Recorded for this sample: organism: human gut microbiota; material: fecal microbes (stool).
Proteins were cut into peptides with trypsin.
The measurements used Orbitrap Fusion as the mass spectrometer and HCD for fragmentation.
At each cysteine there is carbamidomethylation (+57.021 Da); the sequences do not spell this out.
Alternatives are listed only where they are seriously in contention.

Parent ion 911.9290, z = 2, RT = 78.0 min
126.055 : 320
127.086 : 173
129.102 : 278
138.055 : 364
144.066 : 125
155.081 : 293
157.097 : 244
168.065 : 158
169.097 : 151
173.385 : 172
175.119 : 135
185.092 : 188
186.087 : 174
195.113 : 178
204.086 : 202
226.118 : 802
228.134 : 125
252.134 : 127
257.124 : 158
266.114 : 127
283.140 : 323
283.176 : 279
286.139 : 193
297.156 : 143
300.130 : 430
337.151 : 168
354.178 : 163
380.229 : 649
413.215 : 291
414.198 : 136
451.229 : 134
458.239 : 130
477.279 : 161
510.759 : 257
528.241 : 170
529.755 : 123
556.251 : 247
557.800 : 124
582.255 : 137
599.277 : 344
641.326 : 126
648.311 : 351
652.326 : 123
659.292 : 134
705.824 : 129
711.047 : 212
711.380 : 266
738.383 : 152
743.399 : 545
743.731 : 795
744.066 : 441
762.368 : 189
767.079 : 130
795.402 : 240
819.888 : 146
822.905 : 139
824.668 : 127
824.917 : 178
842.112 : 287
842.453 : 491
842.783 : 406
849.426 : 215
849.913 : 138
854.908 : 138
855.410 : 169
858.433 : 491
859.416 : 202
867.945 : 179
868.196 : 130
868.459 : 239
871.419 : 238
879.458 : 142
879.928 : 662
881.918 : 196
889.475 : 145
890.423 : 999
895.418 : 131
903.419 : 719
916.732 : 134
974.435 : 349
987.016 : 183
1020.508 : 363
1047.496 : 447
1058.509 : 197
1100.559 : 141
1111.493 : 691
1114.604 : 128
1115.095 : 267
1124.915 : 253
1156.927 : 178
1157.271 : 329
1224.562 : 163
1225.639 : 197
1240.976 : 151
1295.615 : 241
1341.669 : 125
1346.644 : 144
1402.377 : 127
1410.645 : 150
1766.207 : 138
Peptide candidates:
#1 (carb)-AANLDAIHDTVHEM(ox)AR	80%
#2 anything else	20%
Neutral mass: 1821.843 Da
Identified fragments: y1 175.119; b2 186.087; b3 300.130; b4 413.215; internal-ANLD 414.198; y4-CH4SO 458.239; b5 528.241; y9++ 556.251; b6-NH3 582.255; b6 599.277; y11++ 648.311; y5 659.292; y12++ 705.824; y13++ 762.368; y15-CH4SO++ 822.905; b8 849.426; y15++ 854.908; y15++ isotope 855.410; y7 859.416; p-CH4SO++ 879.928; p-NH3++ 903.419; y8 974.435; y9-CH4SO 1047.496; y9 1111.493; y11 1295.615; y12-CH4SO 1346.644; y12 1410.645